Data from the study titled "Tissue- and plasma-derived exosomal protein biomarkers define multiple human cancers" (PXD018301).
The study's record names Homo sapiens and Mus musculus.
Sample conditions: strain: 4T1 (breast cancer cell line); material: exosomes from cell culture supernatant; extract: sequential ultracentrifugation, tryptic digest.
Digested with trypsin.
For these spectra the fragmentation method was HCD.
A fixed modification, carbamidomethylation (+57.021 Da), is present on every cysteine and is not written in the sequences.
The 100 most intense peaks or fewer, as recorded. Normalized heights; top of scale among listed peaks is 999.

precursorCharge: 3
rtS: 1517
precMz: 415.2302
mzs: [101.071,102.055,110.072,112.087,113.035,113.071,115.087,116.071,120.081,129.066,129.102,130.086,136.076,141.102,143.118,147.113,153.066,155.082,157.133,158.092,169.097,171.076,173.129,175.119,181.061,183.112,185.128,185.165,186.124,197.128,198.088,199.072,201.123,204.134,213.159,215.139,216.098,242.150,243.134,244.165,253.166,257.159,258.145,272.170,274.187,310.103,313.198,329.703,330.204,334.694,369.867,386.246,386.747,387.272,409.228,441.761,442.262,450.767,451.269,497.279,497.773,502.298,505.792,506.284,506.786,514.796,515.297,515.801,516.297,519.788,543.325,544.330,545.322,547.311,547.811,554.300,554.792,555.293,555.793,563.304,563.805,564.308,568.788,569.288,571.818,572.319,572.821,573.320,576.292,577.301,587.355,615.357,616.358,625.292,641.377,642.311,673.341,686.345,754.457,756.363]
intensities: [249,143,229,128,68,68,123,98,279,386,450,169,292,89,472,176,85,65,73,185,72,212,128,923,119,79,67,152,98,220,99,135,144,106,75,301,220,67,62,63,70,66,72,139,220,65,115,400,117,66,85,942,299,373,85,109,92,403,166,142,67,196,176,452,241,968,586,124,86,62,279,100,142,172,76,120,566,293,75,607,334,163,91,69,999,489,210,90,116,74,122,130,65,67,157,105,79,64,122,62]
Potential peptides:
- TNQEIRDIVR, probability 0.99
Modifications: none
Chemical formula: C51H90N18O18
Precursor error: +0.6 ppm
Explained intensity: 59%
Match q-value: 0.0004
Protein: Annexin A7 (Anxa7, Q07076)
Position in protein: 263-272
Protein's organism: Mus musculus
Observed mass: 1242.669 Da
Order not shown by the fragments: none
Explained peaks:
175.119 y1+
274.187 y2+
387.272 y3+
502.298 y4+
329.703 y5++
386.246 y6++
450.767 y7++
514.796 y8++
571.818 y9++
216.098 b2+
158.092 y1-NH3+
257.159 y2-NH3+
641.377 y5-NH3+
754.457 y6-NH3+
441.761 y7-H2O++
505.792 y8-H2O++
506.284 y8-NH3++
563.304 y9-NH3++
198.088 b2-H2O+
199.072 b2-NH3+
409.228 prec-H2O+++
185.165 internal IV-CO
213.159 internal IV
215.139 internal EI-CO
243.134 internal EI
101.071 imm Q
102.055 imm E
112.087 imm R-NH3
330.204 y5++ iso1
386.747 y6++ iso1
442.262 y7-H2O++ iso1
451.269 y7++ iso1
506.786 y8-NH3++ iso1
515.297 y8++ iso1
515.801 y8++ iso2
563.805 y9-NH3++ iso1
564.308 y9-NH3++ iso2
572.319 y9++ iso1
572.821 y9++ iso2
573.320 y9++ iso3